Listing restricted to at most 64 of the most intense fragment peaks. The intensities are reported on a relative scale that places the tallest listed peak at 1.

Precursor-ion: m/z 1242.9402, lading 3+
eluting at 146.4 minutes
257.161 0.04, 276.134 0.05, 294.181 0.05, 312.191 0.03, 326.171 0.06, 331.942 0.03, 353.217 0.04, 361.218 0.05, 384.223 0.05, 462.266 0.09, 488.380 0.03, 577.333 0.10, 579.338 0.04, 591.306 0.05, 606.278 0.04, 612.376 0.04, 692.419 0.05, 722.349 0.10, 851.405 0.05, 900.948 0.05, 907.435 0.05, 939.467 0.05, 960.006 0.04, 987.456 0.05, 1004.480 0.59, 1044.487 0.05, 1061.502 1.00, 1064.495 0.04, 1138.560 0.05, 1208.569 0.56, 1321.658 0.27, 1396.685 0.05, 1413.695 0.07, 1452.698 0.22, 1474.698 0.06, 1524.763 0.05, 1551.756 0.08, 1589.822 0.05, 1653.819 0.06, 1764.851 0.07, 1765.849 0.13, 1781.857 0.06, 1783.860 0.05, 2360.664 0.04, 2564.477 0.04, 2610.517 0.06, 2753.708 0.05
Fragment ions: {"361.218": "y3 +SVR", "462.266": "y4 +T", "591.306": "y5 +E", "722.349": "y6 +M", "907.435": "y8 +GQ", "1004.480": "y9 +P", "1061.502": "y10 +G", "1208.569": "y11 +F", "1321.658": "y12 +L", "1452.698": "y13 +M", "1551.756": "y14 +V", "1781.857": "y16 +TE", "257.161": "b2 +QK", "1413.695": "b14", "987.456": "y9-NH3", "1044.487": "y10-NH3", "1764.851": "y16-NH3", "1396.685": "b14-NH3", "1524.763": "b16-NH3", "276.134": "int(QF)", "326.171": "int(PID)", "353.217": "int(PALA)", "1765.849": "y16-NH3 13C"}
Potential peptides:
1) QKPALASGGPIDMFGAQFETEVMLFGPGQMETSVR [90%]
PTMs: none
Cleavages seen: 14 of 34
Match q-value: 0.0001
Source protein: 3-hydroxyanthranilate 3,4-dioxygenase (HAAO, A0A671V7P0)
Protein positions: 193-227
Taxon: Sparus aurata
Observed mass: 3725.799 Da
Order not shown by the fragments: Q1-K2, P3-F14, G15-E19, T20-E21, G28-Q29, S33-R35

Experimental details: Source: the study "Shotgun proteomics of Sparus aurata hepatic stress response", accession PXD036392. Organism: Sparus aurata. Sample conditions: material: liver; trial: net handling; time: 45 days. Digestion was done with trypsin. Mass spectrometer used: Q Exactive.